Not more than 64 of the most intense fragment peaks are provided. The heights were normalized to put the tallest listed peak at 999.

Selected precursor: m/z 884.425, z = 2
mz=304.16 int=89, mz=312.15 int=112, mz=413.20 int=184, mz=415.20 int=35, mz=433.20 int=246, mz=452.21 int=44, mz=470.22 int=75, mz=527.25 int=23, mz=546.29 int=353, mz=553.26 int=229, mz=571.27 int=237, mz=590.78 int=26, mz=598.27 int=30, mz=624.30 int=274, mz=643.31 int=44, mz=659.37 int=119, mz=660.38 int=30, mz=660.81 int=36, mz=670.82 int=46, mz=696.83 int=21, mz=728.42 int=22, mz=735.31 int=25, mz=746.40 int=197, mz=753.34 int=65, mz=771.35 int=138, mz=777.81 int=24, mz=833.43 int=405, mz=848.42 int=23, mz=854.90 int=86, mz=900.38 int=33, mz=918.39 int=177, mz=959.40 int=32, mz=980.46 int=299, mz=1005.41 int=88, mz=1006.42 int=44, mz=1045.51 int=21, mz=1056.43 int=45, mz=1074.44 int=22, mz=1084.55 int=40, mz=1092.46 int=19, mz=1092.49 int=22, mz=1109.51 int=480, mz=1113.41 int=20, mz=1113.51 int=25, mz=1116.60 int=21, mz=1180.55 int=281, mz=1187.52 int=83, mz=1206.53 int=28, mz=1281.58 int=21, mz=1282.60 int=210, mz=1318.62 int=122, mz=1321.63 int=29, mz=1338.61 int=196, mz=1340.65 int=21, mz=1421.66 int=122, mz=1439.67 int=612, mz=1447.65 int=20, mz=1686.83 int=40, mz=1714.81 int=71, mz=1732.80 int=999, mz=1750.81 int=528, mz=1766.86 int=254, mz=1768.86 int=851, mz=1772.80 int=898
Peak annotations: y13 at 1439.67; y9 at 1109.51; y7 at 833.43; y4 at 546.29; y8 at 980.46; y10 at 1180.55; y3 at 433.20; b5-NH3 at 571.27; y6 at 746.40; y12 at 1338.61; b3-NH3 at 413.20; b8-NH3 at 918.39; b7-NH3 at 771.35; b12-NH3 at 1318.62; y13-H2O at 1421.66; y5 at 659.37; b2-NH3 at 312.15; y2 at 304.16; b9-NH3 at 1005.41; b4-NH3 at 470.22; y12-H2O^2 at 660.81; y3-H2O at 415.20; y10^2 at 590.78; y9-NH3 at 1092.49; y11 at 1281.58; y9-CH4SO at 1045.51; b13-NH3 at 1447.65
Putative peptide: QK[Lactyl]TGTAEM[Oxidation]SSILEER
Reliability: strong, 90%
Modified residues: lactylation on K2 and oxidation on M8; Molecular formula: C71H122N20O30S; From protein: ATP synthase F(1) complex subunit alpha, mitochondrial (Atp5f1a, Q03265); Residues: 44-58; Taxon: Mus musculus; Measured neutral mass: 1766.835 Da; Termini: one end was not made by the enzyme; Residues the ladder does not order: Q1-K2, E14-R15

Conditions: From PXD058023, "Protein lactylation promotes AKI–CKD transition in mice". The sample was sourced from Mus musculus. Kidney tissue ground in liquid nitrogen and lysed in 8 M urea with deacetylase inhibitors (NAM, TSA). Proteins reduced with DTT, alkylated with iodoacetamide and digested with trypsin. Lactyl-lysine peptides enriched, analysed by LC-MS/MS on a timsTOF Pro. Digestion was done with trypsin. MS/MS acquired on timsTOF Pro. The software merged each recognised isotope cluster into one peak at charge 1.